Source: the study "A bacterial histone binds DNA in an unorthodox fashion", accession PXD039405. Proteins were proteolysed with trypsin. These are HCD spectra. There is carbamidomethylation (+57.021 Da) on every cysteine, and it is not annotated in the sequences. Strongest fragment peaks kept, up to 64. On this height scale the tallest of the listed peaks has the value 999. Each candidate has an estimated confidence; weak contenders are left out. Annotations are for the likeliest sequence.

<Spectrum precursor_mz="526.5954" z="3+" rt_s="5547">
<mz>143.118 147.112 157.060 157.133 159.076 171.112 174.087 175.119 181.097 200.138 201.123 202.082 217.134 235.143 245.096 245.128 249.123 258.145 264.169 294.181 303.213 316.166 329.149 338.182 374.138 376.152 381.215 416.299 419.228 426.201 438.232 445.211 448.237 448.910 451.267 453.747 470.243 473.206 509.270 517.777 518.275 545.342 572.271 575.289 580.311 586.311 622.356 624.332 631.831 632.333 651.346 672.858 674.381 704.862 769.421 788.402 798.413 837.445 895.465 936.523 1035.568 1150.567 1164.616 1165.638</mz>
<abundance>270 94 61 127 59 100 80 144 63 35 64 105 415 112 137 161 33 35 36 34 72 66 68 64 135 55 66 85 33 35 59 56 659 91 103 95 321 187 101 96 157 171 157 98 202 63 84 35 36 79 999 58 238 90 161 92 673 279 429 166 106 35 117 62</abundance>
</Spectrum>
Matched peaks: 147.112 y1 +K, 294.181 y2 +F, 381.215 y3 +S, 438.232 y4 +G, 509.270 y5 +A, 622.356 y6 +L, 769.421 y7 +F, 453.747 y8^2 +H, 517.777 y10^2 +GA, 575.289 y11^2 +D, 631.831 y12^2 +L, 202.082 b2 +NS, 174.087 a2
Top candidate: NSNLDGAHFLAGSFK (confidence 0.90)
Modifications: none
Precursor error: +0.6 ppm
Bonds covered: 12 of 14
Protein: Pentapeptide repeat-containing protein (Bd2867, Q6MJB4)
Residues: 122-136
Precursor neutral mass: 1576.764 Da
Probably mixed in: GTPFAEIYR (2+, m/z 527.27): 159.076 b2, 175.119 y1, 338.182 y2, 451.267 y3, 580.311 y4, 651.346 y5, 798.413 y6, 895.465 y7